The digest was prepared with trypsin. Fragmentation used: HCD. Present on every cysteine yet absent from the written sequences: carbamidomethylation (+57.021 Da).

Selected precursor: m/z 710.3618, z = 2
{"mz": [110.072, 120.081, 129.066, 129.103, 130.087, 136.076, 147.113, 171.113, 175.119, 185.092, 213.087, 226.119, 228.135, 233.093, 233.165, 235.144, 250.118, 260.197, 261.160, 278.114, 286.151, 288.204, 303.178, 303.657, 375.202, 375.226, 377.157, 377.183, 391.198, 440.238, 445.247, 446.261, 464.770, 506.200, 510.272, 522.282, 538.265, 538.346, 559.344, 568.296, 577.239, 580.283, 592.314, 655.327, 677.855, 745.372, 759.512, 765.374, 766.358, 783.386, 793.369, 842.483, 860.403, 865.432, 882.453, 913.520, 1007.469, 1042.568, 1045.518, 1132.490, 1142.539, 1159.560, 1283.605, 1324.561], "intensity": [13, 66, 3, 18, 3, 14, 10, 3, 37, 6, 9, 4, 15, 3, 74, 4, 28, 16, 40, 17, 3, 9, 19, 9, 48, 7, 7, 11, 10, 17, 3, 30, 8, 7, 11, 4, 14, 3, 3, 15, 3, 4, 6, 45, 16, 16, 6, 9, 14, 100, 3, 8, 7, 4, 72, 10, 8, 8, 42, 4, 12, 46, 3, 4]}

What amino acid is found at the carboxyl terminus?
The residue is arginine (R).

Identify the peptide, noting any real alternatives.
FLNYVQSQHQR
Confidence in the match: very strong, 99%

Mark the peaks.
110.072	imm(H)
120.081	imm(F)
136.076	imm(Y)
175.119	y1
228.135	LN internal
233.165	a2
250.118	NY-28 internal
261.160	b2
278.114	NY internal
286.151	y2-17
303.178	y2
375.202	b3
377.183	NYV internal
391.198	LNY internal
440.238	y3
510.272	a4
538.265	b4
568.296	y4
580.283	y9(2+)
655.327	y5
765.374	y6-18
766.358	y6-17
783.386	y6
865.432	y7-17
882.453	y7
1045.518	y8
1142.539	y9-17
1159.560	y9

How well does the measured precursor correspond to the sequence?
The computed m/z is 710.3600; the error is therefore +2.5 ppm.

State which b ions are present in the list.
b2, b3 and b4.